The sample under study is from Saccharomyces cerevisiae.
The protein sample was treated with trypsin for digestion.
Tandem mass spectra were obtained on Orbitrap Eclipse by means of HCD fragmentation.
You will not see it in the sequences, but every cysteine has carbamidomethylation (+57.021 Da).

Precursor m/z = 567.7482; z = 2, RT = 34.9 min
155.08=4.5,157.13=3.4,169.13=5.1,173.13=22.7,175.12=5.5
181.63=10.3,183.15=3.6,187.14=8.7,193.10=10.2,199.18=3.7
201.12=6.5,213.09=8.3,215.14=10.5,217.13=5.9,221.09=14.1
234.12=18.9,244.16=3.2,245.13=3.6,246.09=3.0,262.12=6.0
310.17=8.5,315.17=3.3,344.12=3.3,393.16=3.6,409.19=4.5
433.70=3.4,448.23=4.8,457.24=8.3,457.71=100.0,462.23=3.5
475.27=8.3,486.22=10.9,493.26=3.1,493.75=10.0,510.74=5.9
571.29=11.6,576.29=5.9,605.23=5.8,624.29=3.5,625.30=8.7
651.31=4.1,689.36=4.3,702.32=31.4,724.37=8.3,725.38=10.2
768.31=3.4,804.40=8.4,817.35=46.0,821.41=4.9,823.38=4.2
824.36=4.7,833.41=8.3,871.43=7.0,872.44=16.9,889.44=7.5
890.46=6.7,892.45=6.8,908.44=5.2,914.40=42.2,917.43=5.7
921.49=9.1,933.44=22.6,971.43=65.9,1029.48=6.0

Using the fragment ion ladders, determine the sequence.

A neutral mass of 1133.482 Da follows from the precursor at m/z 567.7482 with charge 2+.

y series, reading in from the C-terminus, initial value water plus a proton (19.018):
y2 310.17: +291.15 = a gap that may be K + Y (this step gives no order)
y3 457.24: +147.07 = F
y4 571.29: +114.05 = N
y5 702.32: +131.03 = M
y6 817.35: +115.03 = D
y7 914.40: +97.05 = P
y8 971.43: +57.03 = G
From the last y ion up to MH+: 163.06 = Y

These singly charged ions give only part of the sequence: YGPDMNF[gap 291.15].

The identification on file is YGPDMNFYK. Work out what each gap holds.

Gap 291.15 -> YK (291.158)
Whole peptide: calculated 1133.485 Da, measured 1133.482.

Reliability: 99%
Interpreted peaks:
mz,ion
155.08,GP internal
193.10,a2
213.09,PD internal
221.09,b2
234.12,NF-CO internal
246.09,MN internal
262.12,NF internal
310.17,y2
344.12,PDM internal
393.16,MNF internal
457.24,y3
457.71,y7++
486.22,y8++
571.29,y4
605.23,PDMNF internal
702.32,y5
817.35,y6
914.40,y7
971.43,y8